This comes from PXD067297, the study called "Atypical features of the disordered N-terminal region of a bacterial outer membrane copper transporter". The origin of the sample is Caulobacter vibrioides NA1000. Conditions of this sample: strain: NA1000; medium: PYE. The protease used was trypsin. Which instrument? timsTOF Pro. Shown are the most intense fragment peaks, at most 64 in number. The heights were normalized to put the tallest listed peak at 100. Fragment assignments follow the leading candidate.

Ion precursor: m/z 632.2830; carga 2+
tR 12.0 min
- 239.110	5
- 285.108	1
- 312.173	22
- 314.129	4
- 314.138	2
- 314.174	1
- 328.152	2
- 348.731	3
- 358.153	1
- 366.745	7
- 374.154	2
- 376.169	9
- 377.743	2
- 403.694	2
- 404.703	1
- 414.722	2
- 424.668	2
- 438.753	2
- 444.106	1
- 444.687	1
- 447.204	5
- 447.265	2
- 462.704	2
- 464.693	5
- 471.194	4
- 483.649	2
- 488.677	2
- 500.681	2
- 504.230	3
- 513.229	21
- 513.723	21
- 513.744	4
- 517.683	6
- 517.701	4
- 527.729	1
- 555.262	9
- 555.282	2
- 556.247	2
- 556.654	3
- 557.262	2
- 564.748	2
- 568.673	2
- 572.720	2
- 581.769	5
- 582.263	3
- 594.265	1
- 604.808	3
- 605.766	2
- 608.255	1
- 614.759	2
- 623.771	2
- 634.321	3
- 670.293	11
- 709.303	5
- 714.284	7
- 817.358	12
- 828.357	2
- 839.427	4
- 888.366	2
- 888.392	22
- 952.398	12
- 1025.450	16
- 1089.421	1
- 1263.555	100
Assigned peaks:
312.173  y2
555.262  y5
670.293  y6
817.358  y7
888.392  y8
1025.450  y9
513.229  y9++
581.769  y10++
239.110  b2
376.169  b3
447.204  b4
709.303  b6
952.398  b9
504.230  y9-H2O++
623.771  prec-NH3++
1263.555  prec
471.194  internal HAFD
First choice: THHAFDAGDHR
Confidence: 0.99
Mods: none
Calculated monoisotopic mass: 1262.5541 Da
Share of listed intensity explained: 67%
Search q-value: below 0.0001
Source protein: FMN reductase (CCNA_02358, A0A0H3CAG3)
Organism: Caulobacter vibrioides
Termini: one end was not made by the enzyme